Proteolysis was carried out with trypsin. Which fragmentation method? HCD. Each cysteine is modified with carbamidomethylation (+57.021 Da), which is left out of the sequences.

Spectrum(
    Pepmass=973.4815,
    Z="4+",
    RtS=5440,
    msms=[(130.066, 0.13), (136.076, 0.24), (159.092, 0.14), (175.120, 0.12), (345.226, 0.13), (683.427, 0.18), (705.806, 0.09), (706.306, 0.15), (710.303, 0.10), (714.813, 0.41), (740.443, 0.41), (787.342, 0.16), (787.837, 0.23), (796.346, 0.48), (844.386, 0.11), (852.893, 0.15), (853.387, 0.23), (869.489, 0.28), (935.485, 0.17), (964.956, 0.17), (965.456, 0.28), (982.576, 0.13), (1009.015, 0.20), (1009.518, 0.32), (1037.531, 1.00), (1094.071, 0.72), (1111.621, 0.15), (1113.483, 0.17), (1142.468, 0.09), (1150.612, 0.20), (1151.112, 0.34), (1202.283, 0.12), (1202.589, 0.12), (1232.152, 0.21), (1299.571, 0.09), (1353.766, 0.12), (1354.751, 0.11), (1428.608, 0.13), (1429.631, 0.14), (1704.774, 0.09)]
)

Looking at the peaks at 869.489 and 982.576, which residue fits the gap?
For a gap of 113.087, the match is leucine or isoleucine (L/I), with residue mass 113.084.

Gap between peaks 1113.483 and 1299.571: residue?
Delta = 186.088; match: tryptophan (W) (residue mass 186.079).

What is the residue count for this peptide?
Peptide length = 33 residues.

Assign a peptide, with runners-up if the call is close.
ATNPSNRQEDWEYIIGFCDQINKELEGPQIAVR
Assignment confidence: almost certain

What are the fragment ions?
136.076 = Imm-Y, 159.092 = Imm-W, 175.120 = y1+, 345.226 = y3+, 683.427 = y6+, 705.806 = b12-H2O++, 706.306 = b12-NH3++, 714.813 = b12++, 740.443 = y7+, 787.342 = b13-H2O++, 787.837 = b13-NH3++, 796.346 = b13++, 844.386 = b14-NH3++, 852.893 = b14++, 853.387 = b14++ isotope, 869.489 = y8+, 935.485 = y16++, 982.576 = y9+, 1009.015 = y17++, 1009.518 = y17++ isotope, 1037.531 = y18++, 1094.071 = y19++, 1111.621 = y10+, 1113.483 = b10+, 1150.612 = y20++, 1151.112 = y20++ isotope, 1232.152 = y21++, 1299.571 = b11+, 1353.766 = y12+, 1428.608 = b12+, 1704.774 = b14+

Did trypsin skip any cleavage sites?
Total missed: 2 (after R7 and K23).